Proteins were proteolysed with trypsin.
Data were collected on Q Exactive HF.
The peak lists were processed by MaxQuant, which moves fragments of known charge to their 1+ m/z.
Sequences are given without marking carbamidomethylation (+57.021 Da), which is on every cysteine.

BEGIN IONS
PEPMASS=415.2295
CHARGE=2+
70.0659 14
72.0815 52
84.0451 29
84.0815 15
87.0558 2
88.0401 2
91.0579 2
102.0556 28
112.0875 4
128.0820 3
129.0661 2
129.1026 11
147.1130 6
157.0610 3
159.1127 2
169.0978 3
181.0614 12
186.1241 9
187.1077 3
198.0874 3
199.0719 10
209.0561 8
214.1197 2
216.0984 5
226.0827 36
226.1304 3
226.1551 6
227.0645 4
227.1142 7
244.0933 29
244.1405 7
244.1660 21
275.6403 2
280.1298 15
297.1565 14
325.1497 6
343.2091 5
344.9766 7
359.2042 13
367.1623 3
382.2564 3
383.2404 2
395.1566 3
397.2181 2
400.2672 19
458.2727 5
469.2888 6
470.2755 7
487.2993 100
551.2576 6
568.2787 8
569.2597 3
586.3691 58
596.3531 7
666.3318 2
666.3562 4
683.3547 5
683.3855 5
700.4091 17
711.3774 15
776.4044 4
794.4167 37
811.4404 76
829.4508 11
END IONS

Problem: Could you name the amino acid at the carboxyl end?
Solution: Lysine [K].

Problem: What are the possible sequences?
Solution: ENVSRPK
Chance of being right: 99%

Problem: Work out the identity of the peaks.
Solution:
immonium P: 70.0659
immonium V: 72.0815
immonium E-H2O: 84.0451
immonium K-NH3: 84.0815
immonium N: 87.0558
a1+: 102.0556
immonium R-NH3: 112.0875
y1-H2O+: 129.1026
y1+: 147.1130
int. VS-CO: 159.1127
int. VS-H2O: 169.0978
int. NV-CO: 186.1241
int. VS: 187.1077
int. NV: 214.1197
a2+: 216.0984
b2-H2O+: 226.0827
int. SR-H2O: 226.1304
y2-H2O+: 226.1551
b2-NH3+: 227.0645
b2+: 244.0933
int. SR: 244.1405
y2+: 244.1660
b3-H2O+: 325.1497
int. VSR: 343.2091
y3-H2O+: 382.2564
y3-NH3+: 383.2404
y3+: 400.2672
y4-H2O+: 469.2888
y4-NH3+: 470.2755
y4+: 487.2993
b5-H2O+: 568.2787
y5+: 586.3691
b6+: 683.3547
y6-NH3+: 683.3855
y6+: 700.4091
parent+: 829.4508

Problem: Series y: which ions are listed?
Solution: y1, y2, y3, y4, y5 and y6.

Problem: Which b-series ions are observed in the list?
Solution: b2 and b6.

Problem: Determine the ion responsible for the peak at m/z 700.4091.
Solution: The m/z 700.4091 peak is y6+, meaning the last 6 residues (NVSRPK), charge 1+.